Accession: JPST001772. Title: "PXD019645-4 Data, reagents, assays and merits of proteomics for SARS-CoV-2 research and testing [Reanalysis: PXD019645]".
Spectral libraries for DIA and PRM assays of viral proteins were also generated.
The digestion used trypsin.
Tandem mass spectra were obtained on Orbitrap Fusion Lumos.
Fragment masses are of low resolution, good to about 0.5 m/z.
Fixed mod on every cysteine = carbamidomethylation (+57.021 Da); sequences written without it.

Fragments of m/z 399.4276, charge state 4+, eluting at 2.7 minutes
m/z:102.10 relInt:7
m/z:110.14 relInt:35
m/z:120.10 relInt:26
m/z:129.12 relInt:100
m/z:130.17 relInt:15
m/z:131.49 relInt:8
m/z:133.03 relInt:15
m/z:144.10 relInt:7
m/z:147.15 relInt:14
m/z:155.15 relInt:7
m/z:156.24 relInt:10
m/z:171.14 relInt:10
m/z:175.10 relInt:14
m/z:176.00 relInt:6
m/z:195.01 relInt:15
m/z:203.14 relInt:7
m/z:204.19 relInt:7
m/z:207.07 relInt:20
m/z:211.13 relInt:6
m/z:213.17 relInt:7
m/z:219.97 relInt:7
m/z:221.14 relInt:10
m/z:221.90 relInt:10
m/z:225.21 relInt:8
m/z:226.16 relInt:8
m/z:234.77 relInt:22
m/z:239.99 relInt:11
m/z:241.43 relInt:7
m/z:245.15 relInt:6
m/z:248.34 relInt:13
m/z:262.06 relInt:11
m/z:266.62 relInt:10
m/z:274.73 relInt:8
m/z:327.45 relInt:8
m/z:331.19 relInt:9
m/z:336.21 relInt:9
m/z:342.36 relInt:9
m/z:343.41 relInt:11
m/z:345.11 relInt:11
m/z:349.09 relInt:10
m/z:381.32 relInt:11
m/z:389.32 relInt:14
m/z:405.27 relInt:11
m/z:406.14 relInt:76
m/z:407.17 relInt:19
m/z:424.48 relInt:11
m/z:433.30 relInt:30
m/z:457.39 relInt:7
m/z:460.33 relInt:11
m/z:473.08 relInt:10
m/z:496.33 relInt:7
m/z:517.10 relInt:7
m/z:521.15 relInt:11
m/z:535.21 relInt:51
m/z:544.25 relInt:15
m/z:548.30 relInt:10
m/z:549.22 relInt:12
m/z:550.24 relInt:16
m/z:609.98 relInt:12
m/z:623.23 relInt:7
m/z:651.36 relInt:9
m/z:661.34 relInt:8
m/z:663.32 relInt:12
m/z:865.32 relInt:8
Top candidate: CPTHSFSDKEGSSR - 0.98
Explained intensity: 38% | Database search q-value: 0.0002 | Precursor neutral mass: 1593.681 Da | Order not shown by the fragments: C1-H4, S5-F6, S7-D8
Identified fragments: 110.14 (Imm-H), 120.10 (Imm-F), 133.03 (a1), 175.10 (y1), 245.15 (y2-NH3), 262.06 (y2), 331.19 (a3 or y3-H2O), 349.09 (y3), 406.14 (y4), 407.17 (y4 13C), 433.30 (y8++), 496.33 (b4), 517.10 (y5-H2O), 535.21 (y5), 550.24 (y10++), 663.32 (y6), 865.32 (y8)